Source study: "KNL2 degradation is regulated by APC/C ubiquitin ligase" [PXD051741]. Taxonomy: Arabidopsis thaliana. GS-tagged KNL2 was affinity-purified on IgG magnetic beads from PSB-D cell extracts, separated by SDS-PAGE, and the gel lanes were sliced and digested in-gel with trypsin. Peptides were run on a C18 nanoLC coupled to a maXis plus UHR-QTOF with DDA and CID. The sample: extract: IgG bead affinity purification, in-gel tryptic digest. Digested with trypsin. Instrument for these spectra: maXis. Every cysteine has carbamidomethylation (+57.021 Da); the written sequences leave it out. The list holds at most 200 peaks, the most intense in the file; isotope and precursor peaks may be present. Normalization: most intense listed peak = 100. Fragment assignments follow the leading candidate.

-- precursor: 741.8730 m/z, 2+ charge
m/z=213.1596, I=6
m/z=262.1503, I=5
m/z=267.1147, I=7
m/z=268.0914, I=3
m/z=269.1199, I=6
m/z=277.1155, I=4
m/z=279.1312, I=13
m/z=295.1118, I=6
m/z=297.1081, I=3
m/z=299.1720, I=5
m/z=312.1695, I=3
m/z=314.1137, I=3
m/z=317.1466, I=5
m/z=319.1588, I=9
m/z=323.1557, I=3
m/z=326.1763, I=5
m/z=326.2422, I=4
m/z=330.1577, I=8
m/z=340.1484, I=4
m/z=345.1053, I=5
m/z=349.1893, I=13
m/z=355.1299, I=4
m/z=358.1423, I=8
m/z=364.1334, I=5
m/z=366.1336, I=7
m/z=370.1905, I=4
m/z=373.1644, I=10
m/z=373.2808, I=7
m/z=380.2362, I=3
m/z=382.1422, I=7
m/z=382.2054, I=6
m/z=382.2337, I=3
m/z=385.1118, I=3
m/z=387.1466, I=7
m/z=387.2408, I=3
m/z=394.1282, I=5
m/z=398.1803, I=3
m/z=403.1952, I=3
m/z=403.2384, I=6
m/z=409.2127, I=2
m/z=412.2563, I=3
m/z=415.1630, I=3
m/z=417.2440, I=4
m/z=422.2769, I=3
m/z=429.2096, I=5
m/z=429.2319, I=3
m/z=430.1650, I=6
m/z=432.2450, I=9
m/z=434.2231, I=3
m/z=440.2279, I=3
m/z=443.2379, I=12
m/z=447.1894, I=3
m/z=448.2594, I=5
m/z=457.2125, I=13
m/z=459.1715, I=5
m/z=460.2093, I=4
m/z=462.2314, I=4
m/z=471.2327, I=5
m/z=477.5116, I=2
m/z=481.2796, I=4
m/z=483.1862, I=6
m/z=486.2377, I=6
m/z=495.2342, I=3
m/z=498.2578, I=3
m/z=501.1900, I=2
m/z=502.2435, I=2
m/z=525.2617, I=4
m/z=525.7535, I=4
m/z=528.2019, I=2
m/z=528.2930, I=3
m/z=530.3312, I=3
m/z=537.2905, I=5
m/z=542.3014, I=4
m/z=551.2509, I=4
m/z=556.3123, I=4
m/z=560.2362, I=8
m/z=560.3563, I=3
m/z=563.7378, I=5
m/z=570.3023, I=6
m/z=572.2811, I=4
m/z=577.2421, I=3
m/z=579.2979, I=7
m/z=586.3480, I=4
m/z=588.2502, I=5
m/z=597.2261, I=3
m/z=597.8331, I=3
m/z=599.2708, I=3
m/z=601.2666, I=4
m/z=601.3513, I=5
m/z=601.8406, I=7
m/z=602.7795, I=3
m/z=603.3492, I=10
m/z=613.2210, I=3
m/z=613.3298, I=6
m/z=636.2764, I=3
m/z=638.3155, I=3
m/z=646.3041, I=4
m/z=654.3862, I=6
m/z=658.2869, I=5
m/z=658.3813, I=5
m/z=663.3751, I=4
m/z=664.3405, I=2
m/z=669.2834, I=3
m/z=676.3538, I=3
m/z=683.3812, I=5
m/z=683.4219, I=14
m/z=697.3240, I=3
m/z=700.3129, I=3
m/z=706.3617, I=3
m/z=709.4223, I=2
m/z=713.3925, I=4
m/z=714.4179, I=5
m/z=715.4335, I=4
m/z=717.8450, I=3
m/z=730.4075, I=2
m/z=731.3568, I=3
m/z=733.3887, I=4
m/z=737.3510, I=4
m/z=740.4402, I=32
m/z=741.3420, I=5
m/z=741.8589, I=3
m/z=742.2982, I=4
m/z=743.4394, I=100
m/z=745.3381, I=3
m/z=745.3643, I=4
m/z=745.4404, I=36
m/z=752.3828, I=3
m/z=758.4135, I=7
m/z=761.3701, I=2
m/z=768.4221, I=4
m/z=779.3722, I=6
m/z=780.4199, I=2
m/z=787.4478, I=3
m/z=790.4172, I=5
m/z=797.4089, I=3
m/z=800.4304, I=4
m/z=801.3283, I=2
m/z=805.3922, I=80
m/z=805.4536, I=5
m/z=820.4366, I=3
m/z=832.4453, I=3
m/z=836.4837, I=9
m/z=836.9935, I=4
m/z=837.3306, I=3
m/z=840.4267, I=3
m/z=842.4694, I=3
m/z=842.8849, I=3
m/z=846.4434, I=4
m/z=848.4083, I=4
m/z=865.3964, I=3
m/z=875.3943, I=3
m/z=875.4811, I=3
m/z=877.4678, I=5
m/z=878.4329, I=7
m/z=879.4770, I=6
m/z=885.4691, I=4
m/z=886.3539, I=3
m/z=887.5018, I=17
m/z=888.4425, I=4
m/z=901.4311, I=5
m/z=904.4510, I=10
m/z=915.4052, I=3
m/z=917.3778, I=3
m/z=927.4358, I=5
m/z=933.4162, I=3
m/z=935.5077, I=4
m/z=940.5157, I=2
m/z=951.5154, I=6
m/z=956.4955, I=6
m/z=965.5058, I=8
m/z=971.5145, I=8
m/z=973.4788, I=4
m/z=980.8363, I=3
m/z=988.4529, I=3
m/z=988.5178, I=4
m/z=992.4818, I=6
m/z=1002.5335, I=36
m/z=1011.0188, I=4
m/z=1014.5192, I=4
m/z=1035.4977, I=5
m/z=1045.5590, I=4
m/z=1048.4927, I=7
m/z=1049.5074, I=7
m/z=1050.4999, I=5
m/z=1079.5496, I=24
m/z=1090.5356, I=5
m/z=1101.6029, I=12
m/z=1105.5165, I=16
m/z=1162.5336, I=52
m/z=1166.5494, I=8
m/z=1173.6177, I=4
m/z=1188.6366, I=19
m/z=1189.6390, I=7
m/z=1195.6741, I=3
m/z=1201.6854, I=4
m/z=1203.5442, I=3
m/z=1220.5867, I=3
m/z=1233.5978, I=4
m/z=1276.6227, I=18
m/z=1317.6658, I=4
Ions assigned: [(267.1147, "a2"), (295.1118, "b2"), (364.1334, "b3-18"), (382.1422, "b3"), (542.3014, "y10-18^2+"), (676.3538, "y12^2+"), (683.4219, "y6"), (887.5018, "y8"), (1002.5335, "y9"), (1101.6029, "y10"), (1188.6366, "y11"), (1189.6390, "y11 iso1")]
ID: MYSVDFGPLNALR (confidence 0.90)
PTMs: none; Mass error: -1.5 ppm; Backbone bonds with an ion: 6 of 12; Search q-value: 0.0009; Protein match: Ubiquinone biosynthesis monooxygenase COQ6, mitochondrial (COQ6, A0A5S9XFA2); Taxon: Arabidopsis thaliana; Observed mass: 1481.731 Da; Residues whose order the peaks leave open: F6-G7, P8-R13